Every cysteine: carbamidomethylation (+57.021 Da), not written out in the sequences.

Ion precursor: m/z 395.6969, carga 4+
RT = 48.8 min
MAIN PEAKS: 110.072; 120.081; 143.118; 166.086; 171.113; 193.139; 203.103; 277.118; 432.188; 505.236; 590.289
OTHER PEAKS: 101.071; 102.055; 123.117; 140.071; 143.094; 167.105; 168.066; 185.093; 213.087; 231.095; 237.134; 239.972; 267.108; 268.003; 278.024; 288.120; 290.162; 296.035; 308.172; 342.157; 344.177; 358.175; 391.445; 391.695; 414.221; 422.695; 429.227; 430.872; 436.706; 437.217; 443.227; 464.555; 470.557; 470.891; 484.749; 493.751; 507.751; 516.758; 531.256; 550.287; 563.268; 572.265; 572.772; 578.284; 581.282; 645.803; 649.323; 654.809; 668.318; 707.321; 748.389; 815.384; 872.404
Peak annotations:
mz,ion
102.055,imm(E)
110.072,imm(H)
120.081,imm(F)
143.118,a2
166.086,y1
171.113,b2
237.134,HV internal
267.108,HE internal
277.118,y2-H2O
288.120,TEG internal
308.172,GLH internal
342.157,HGF internal
391.445,parent-NH3++++
391.695,parent-NH3++++ 13C
432.188,y3
436.706,y7++
437.217,EGLH internal
470.557,y12+++
470.891,y12+++ 13C
505.236,y8++
531.256,y4
581.282,y10-H2O++
590.289,y10++
645.803,y11-H2O++
654.809,y11++
668.318,y5
815.384,y6
872.404,y7
Top hit: GLTEGLHGFHVHEF - 0.99
PTMs: none
Elemental formula: C73H102N20O20
Calculated monoisotopic mass: 1578.7579 Da
Share of listed intensity explained: 66%
Cleavages seen: 10 of 13
Protein: Superoxide dismutase [Cu-Zn] (SOD1, P00441)
Measured neutral mass: 1578.758 Da
Order taken from the database: G1-L2, G5-L6, H12-E13

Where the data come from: The sample derives from Homo sapiens. Sample details: strain: Jurkat; extract: K-GG peptide immunoprecipitation; method: SILAC triple labelling (light/medium/heavy), basic reversed-phase fractionation; fraction: basic reversed-phase fraction 3. Fragmented using HCD.